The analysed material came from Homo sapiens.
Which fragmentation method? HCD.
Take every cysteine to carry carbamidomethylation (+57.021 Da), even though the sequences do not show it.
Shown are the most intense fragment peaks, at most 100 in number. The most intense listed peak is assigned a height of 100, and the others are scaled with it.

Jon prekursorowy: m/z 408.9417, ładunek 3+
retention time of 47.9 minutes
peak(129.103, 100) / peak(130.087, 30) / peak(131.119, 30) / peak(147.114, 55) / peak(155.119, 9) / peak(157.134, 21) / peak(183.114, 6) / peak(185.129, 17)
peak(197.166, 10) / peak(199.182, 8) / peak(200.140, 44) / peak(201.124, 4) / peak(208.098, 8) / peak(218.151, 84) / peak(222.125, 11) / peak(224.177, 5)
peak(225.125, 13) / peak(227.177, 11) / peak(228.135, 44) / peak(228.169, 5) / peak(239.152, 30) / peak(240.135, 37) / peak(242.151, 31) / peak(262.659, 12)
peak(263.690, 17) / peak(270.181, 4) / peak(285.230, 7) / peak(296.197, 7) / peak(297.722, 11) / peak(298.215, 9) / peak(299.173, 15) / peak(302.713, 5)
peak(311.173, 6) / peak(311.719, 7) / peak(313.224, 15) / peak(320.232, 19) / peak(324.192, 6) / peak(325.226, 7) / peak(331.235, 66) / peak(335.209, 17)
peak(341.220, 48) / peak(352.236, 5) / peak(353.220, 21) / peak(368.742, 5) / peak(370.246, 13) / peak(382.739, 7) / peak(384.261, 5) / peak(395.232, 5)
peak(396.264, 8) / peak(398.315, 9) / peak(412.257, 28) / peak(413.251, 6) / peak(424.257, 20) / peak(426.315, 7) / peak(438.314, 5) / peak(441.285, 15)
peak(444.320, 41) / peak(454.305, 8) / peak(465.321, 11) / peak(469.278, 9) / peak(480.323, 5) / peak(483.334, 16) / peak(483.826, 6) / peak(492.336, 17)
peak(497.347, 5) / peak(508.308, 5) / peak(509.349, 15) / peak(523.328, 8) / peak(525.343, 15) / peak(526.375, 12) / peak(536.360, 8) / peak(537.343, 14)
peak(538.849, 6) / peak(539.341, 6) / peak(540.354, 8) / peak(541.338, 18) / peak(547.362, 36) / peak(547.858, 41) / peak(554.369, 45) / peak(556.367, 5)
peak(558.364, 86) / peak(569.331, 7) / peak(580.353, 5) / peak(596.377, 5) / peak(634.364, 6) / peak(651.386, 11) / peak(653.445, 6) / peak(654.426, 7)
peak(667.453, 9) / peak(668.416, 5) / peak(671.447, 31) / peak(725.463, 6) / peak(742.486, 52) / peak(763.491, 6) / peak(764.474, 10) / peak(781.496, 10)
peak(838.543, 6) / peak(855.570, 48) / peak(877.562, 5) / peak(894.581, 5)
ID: QLKALLNIALK (0.85); alternatively QLKALLNILAK (0.15)
The order of two neighbouring residues is in doubt.
Modifications: none | Calculated mass: 1223.7965 Da | Mass error: +5.5 ppm | Intensity explained: 51% | Bond coverage: 8 of 10 | Precursor neutral mass: 1223.803 Da | Order not fixed by the main ion series: Q1-L2, A9-L10
Peak labels (first sequence):
m/z 147.114: y1
m/z 331.235: y3
m/z 444.320: y4
m/z 558.364: y5
m/z 671.447: y6
m/z 855.570: y8
m/z 492.336: y9++
m/z 242.151: b2
m/z 370.246: b3
m/z 441.285: b4
m/z 554.369: b5
m/z 667.453: b6
m/z 781.496: b7
m/z 894.581: b8
m/z 129.103: y1-H2O
m/z 130.087: y1-NH3
m/z 313.224: y3-H2O
m/z 541.338: y5-NH3
m/z 654.426: y6-NH3
m/z 838.543: y8-NH3
m/z 483.826: y9-NH3++
m/z 225.125: b2-NH3
m/z 352.236: b3-H2O
m/z 353.220: b3-NH3
m/z 424.257: b4-NH3
m/z 536.360: b5-H2O
m/z 537.343: b5-NH3
m/z 325.226: b6-H2O++
m/z 763.491: b7-H2O
m/z 764.474: b7-NH3
m/z 382.739: b7-NH3++
m/z 877.562: b8-NH3
m/z 526.375: a5
m/z 298.215: int(ALL)
m/z 299.173: int(NIA)
m/z 341.220: int(LLN)
m/z 412.257: int(ALLN)
m/z 454.305: int(LLNI)